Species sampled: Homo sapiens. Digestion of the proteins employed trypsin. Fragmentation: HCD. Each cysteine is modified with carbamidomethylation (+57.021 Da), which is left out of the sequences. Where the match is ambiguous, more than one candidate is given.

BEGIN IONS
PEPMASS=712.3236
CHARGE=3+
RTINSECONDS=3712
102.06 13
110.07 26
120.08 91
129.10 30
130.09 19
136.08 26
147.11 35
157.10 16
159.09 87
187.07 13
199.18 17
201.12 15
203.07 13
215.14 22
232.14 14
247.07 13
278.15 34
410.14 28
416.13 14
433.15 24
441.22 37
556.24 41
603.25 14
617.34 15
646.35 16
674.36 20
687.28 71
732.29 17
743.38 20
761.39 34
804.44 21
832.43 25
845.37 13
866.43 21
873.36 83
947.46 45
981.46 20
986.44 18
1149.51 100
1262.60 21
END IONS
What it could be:
  ALREFGSADSDLWMDYMK: 0.99
Modified residues: none
Molecular formula: C94H139N23O30S2
Bonds covered: 12 of 17
Taxon: Homo sapiens
Neutral mass: 2133.949 Da
Marked peaks:
- imm(E), 102.06
- imm(F), 120.08
- y1-18, 129.10
- y1-17, 130.09
- imm(Y), 136.08
- y1, 147.11
- imm(W), 159.09
- internal-AD, 187.07
- internal-DS, 203.07
- internal-MD, 247.07
- y2, 278.15
- internal-MDY, 410.14
- internal-WMD, 433.15
- y3, 441.22
- y4, 556.24
- b5, 617.34
- b6, 674.36
- y5, 687.28
- b7-18, 743.38
- b7, 761.39
- a8, 804.44
- b8, 832.43
- y6, 873.36
- b9, 947.46
- y7, 986.44
- b11, 1149.51
- b12, 1262.60